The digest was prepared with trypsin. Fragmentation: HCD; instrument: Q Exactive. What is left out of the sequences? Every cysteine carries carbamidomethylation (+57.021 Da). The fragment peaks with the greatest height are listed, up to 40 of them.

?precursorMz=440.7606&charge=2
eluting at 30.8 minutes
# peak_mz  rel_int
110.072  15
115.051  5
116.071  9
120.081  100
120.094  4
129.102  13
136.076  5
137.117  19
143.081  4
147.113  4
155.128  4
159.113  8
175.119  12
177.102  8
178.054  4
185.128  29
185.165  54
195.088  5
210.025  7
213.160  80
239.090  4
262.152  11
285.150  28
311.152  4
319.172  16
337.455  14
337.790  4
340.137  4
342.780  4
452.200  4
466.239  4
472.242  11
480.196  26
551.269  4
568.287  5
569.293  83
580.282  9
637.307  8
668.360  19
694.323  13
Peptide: VLVPATDR(+10)
Match probability: 0.98
Also possible: -
Mods: a heavy SILAC label on R8 | Precursor mass error: +1.5 ppm | Cleavages seen: 4 of 7 | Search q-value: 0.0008 | Observed mass: 879.507 Da | Residues the ladder does not order: V1-L2, A5-D7
Fragment ions: 569.293 -> y5; 213.160 -> b2; 185.165 -> a2; 185.128 -> y1; 285.150 -> y5^2; 668.360 -> y6; 472.242 -> y4